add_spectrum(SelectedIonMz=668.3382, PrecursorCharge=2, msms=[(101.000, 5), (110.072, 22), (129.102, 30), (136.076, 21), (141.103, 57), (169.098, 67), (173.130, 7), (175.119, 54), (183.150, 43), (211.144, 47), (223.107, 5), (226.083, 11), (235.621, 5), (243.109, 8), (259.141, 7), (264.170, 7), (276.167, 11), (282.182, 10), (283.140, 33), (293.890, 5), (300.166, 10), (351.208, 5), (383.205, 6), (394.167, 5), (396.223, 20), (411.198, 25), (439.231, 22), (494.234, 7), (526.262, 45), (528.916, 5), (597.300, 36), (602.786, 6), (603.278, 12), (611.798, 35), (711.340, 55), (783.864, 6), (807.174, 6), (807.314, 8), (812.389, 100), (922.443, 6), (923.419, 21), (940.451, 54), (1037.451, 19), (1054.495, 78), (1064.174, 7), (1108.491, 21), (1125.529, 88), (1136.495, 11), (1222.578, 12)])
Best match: LPANQTNASYTR
Conf.: 99%
Mods: none; Formula: C56H90N18O20; Mass error: +3.0 ppm; Explained intensity: 84%; Bonds covered: 11 of 11; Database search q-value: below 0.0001; Species: Neurospora crassa; Measured neutral mass: 1334.662 Da
Ions assigned: y1 175.119; y2 276.167; y3 439.231; y4 526.262; y5 597.300; y6 711.340; y7 812.389; y8 940.451; y9 1054.495; y10 1125.529; y11 1222.578; y11 2+ 611.798; b2 211.144; b3 282.182; b4 396.223; y2-NH3 259.141; y8-H2O 922.443; y8-NH3 923.419; y10-NH3 1108.491; y11-H2O 2+ 602.786; y11-NH3 2+ 603.278; b3-H2O 264.170; a2 183.150; internal PA-CO 141.103; internal PA 169.098; internal NQ 243.109; internal PAN 283.140; internal PANQ 411.198; Y immonium 136.076

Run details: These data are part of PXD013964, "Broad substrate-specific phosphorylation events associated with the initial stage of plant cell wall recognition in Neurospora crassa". The sample derives from Neurospora crassa. Sample conditions: strain: FGSC 2489; genotype: wild type; medium: Vogel's salts, pre-grown on 2% sucrose; treatment: D-galacturonic acid + L-rhamnose; dose: 1 mM each; time: 2 minute. The proteins underwent trypsin digestion. What were the spectra measured on? Q Exactive.